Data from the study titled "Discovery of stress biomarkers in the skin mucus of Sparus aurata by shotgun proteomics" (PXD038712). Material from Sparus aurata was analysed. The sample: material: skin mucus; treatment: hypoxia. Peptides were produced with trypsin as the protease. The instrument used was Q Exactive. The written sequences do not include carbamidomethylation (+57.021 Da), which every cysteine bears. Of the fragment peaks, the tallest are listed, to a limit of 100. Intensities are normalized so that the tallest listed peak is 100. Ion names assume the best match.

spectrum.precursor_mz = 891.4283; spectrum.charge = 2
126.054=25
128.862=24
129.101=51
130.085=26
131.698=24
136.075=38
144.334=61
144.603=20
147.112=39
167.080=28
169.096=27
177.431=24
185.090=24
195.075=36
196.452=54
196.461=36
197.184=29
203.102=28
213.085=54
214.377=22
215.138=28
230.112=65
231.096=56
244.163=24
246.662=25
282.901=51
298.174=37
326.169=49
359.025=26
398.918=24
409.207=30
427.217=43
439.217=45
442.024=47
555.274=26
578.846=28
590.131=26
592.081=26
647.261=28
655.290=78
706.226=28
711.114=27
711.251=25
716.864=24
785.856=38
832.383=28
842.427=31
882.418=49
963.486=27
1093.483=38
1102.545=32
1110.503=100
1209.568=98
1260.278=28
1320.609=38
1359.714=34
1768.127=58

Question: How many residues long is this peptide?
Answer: 15 amino acid residues.

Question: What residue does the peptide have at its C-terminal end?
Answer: Lysine [K].

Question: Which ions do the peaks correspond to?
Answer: y1 at 147.112 | y3 at 439.217 | y5 at 655.290 | y7 at 882.418 | y9 at 1110.503 | y10 at 1209.568 | b2 at 231.096 | y1-H2O at 129.101 | y1-NH3 at 130.085 | y9-NH3 at 1093.483 | y11-NH3 at 1320.609 | b2-H2O at 213.085 | b3-H2O at 326.169 | b4-H2O at 427.217 | b5-H2O at 555.274 | a2 at 203.102 | immonium Y at 136.075

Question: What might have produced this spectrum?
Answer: ETITQVNNQVSEYEK - 99%

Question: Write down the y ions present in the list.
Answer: y1, y3, y5, y7, y9 and y10.

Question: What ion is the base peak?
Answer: At m/z 1110.503 the ion is y9, which denotes the last 9 residues (NNQVSEYEK), charge 1+.

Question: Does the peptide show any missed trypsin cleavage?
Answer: Missed cleavages: none.

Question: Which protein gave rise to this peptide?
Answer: Rho/rac guanine nucleotide exchange factor (GEF) 18a (arhgef18a, A0A671Z001), residues 392 to 406.